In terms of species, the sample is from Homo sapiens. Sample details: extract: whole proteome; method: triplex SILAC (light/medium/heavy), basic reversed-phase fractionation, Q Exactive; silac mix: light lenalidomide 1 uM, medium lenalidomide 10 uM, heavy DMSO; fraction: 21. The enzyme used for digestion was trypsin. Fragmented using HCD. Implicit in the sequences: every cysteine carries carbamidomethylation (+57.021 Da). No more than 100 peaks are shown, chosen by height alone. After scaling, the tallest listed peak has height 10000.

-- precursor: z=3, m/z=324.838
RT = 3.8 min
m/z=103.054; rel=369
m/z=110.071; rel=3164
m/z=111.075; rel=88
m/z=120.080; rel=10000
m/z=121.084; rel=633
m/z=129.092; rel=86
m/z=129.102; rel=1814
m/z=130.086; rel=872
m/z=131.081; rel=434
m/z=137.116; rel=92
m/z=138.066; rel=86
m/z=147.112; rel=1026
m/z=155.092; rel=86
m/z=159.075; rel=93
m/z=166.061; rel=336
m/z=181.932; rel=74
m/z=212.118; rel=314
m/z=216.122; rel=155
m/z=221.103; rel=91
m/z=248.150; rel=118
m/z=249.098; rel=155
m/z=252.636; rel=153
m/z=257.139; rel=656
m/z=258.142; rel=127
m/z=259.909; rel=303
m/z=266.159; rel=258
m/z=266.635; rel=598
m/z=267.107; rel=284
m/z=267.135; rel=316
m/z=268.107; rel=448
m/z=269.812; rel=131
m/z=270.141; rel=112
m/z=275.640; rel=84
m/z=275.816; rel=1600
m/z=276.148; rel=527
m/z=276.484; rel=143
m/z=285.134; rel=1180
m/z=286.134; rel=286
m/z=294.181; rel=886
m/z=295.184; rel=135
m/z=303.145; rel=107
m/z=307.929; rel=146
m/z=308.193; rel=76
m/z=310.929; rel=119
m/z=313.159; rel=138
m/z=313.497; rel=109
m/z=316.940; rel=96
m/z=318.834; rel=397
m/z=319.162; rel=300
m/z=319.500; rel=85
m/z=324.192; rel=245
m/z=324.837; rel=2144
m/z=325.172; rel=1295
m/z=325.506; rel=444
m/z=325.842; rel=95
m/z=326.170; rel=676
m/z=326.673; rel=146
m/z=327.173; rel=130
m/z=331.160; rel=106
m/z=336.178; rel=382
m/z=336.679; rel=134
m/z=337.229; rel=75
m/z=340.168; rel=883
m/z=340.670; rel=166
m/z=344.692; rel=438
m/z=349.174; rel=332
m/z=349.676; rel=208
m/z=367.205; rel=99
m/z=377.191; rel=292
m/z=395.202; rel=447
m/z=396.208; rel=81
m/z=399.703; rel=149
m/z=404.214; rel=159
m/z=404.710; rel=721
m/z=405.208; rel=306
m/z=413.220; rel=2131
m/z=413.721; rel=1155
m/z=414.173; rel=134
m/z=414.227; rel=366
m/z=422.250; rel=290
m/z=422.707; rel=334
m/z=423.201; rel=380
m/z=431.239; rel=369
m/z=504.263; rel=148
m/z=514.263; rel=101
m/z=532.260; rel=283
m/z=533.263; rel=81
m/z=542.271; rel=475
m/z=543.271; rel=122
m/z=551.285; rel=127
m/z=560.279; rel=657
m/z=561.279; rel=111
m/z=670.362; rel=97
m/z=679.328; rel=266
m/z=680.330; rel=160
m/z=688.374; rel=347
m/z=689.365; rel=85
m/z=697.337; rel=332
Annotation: {"120.080": "imm(F)", "110.071": "imm(H)", "324.837": "precursor^3", "413.220": "y6^2", "129.102": "y1-H2O", "275.816": "y6^3", "325.172": "precursor^3 13C", "285.134": "b2", "413.721": "y6^2 13C", "147.112": "y1", "294.181": "y2", "340.168": "b5^2", "130.086": "y1-NH3", "404.710": "y6-NH3^2", "560.279": "y4", "257.139": "a2", "121.084": "imm(F) 13C", "276.148": "y6^3 13C", "542.271": "b4", "395.202": "HKE internal", "325.506": "precursor^3 13C2", "344.692": "y5^2", "318.834": "precursor-H2O^3", "336.178": "y5-NH3^2", "431.239": "y3", "414.227": "y6^2 13C2", "688.374": "y5", "405.208": "y6-NH3^2 13C", "319.162": "precursor-NH3^3", "377.191": "HKE-H2O internal", "286.134": "b2 13C", "267.107": "EH internal", "532.260": "HKEH internal", "679.328": "b5", "266.159": "HK internal", "340.670": "b5^2 13C", "680.330": "b5 13C", "404.214": "y6-H2O^2", "216.122": "y3^2", "249.098": "EH-H2O internal", "276.484": "y6^3 13C2", "295.184": "y2 13C", "414.173": "EHF internal", "336.679": "y5-NH3^2 13C", "258.142": "KE internal", "543.271": "b4 13C", "561.279": "y4 13C", "331.160": "b5-H2O^2", "670.362": "y5-H2O", "325.842": "precursor^3 13C3", "111.075": "imm(H) 13C", "533.263": "HKEH internal 13C", "396.208": "HKE internal 13C"}
Putative peptide: FHKEHFK
Chance of being right: 0.99
Modified residues: none
Chemical formula: C47H65N13O10
Calculated mass: 971.4977 Da
Explained intensity: 81%
Bond coverage: 6 of 6
Species: Homo sapiens
Residues the ladder does not order: none